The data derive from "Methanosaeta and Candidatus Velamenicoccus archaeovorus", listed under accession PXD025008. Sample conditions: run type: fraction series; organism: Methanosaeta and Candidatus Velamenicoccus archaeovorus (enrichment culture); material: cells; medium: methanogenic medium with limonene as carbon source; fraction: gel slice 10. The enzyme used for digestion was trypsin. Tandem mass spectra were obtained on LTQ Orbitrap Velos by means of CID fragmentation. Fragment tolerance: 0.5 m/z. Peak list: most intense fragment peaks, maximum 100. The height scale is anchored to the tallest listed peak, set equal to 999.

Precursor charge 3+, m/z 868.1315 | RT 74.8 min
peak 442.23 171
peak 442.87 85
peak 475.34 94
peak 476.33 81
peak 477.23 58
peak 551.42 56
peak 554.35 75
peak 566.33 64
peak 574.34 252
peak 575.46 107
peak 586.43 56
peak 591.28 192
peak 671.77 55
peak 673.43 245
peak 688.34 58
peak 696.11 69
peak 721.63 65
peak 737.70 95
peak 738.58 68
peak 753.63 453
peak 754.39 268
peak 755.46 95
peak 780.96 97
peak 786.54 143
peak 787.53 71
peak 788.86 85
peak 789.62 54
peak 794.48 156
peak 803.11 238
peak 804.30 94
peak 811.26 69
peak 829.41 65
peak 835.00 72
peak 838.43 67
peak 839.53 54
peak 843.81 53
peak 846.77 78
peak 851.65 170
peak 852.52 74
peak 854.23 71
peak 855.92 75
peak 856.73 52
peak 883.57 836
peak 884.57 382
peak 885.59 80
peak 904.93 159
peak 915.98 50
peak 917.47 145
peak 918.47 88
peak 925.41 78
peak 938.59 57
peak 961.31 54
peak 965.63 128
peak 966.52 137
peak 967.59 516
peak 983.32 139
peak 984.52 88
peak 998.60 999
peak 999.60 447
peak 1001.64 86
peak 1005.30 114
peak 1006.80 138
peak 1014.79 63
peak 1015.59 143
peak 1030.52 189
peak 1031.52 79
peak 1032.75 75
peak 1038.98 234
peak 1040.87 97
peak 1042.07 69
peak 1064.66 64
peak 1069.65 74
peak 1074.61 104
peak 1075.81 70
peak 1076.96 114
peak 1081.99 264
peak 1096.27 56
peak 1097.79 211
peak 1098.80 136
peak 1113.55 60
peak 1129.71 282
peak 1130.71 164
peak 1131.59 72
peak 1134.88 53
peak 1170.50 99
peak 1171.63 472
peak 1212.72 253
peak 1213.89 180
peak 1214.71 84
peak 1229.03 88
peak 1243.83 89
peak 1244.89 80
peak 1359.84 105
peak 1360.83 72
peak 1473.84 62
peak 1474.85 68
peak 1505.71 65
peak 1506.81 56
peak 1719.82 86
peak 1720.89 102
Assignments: y4 = 475.34 | y5 +V = 574.34 | y6 +V = 673.43 | y7 +L = 786.54 | y8 +P = 883.57 | y9 +D = 998.60 | y10 +V = 1097.79 | y11 +D = 1212.72 | y12 +F = 1359.84 | y13 +N = 1473.84 | y13²⁺ = 737.70 | y17²⁺ = 1006.80 | b5 = 591.28 | b7 +YY = 917.47 | b8 +L = 1030.52 | b9 +V = 1129.71 | b11²⁺ +NF = 696.11 | b12 +D = 1505.71 | b12²⁺ = 753.63 | b13²⁺ +V = 803.11 | b14 +D = 1719.82 | b16²⁺ +PL = 965.63 | b18²⁺ +VV = 1064.66 | b20²⁺ +NT = 1171.63 | b21²⁺ +L = 1229.03 | y16-H2O²⁺ = 915.98 | b14-H2O²⁺ = 851.65 | y5 iso1 = 575.46 | y7 iso1 = 787.53 | y8 iso1 = 884.57 | b7 iso1 = 918.47 | y9 iso1 = 999.60 | b8 iso1 = 1031.52 | y10 iso1 = 1098.80 | b9 iso1 = 1130.71 | y11 iso1 = 1213.89 | y12 iso1 = 1360.83 | y13 iso1 = 1474.85 | b12 iso1 = 1506.81 | b14 iso1 = 1720.89
ID: YKEGLYYLVNFDVDPLVVNTLK
Conf.: 0.99
Lower-ranked matches: none close
Chemical formula: C124H188N26O35
Calculated monoisotopic mass: 2601.3730 Da
Mass error: -0.1 ppm
Cleavages seen: 15 of 21
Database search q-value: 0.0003